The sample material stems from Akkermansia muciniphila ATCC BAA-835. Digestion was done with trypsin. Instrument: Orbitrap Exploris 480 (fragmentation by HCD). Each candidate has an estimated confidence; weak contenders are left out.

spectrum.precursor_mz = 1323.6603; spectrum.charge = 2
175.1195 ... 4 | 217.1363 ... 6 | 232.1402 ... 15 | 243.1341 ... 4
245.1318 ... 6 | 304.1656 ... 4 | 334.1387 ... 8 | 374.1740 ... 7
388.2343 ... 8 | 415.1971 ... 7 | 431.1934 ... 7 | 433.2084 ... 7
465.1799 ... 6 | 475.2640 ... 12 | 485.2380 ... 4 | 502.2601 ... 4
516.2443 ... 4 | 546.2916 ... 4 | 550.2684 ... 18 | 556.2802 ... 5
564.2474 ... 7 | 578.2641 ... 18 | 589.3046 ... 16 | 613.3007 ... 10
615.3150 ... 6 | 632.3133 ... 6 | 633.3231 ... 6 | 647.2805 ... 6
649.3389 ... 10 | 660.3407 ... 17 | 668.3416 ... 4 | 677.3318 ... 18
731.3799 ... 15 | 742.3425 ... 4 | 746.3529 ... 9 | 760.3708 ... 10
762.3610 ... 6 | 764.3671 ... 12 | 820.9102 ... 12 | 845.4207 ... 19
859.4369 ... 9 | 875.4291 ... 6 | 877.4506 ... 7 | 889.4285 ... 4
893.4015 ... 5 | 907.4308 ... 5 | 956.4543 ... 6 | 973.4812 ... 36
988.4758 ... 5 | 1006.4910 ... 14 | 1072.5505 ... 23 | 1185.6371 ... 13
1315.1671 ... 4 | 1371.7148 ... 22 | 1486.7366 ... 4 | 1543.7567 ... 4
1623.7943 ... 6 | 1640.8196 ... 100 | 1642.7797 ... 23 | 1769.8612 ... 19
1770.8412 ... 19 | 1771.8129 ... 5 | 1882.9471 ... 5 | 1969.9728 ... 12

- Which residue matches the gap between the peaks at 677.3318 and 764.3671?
  Spacing 87.0353 -> serine (S), residue mass 87.0320.

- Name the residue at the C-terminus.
  Arginine (R)

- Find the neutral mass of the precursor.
  Take the m/z, subtract 1.00728, multiply what remains by 2, and you get 2645.306 Da.

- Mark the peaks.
  1640.8196 [y16]; 973.4812 [y10]; 1072.5505 [y11]; 1371.7148 [y13]; 845.4207 [y9]; 1769.8612 [y17]; 677.3318 [b6]; 550.2684 [a5]; 578.2641 [b5]; 660.3407 [y7]; 589.3046 [y6]; 232.1402 [y2]; 731.3799 [y8]; 1006.4910 [b9]; 1185.6371 [y12]; 820.9102 [y16^2]; 475.2640 [y5]; 1969.9728 [y19]; 764.3671 [b7]; 649.3389 [a6]; 746.3529 [b7-H2O]; 859.4369 [b8-H2O]; 388.2343 [y4]; 334.1387 [int(EGF)]; 433.2084 [int(EGFV)]; 431.1934 [b4]; 877.4506 [b8]; 374.1740 [b3]; 415.1971 [int(DWL)]; 245.1318 [b2]; 1623.7943 [y16-NH3]; 217.1363 [a2]; 956.4543 [y10-NH3]; 988.4758 [b9-H2O]; 1882.9471 [y18]; 243.1341 [int(LE)]; 175.1195 [y1]; 304.1656 [int(GFV)]; 1543.7567 [y15]; 1486.7366 [y14]; 668.3416 [int(PGDWLV)]

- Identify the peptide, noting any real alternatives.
  MLEGFVSLEPGDWLVQNAANSGVGR (99%)

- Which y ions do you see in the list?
  y1, y2, y4, y5, y6, y7, y8, y9, y10, y11, y12, y13, y14, y15, y16, y17, y18 and y19.

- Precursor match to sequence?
  Calculated m/z: 1323.6527; error: +5.8 ppm.

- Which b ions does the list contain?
  b2, b3, b4, b5, b6, b7, b8 and b9.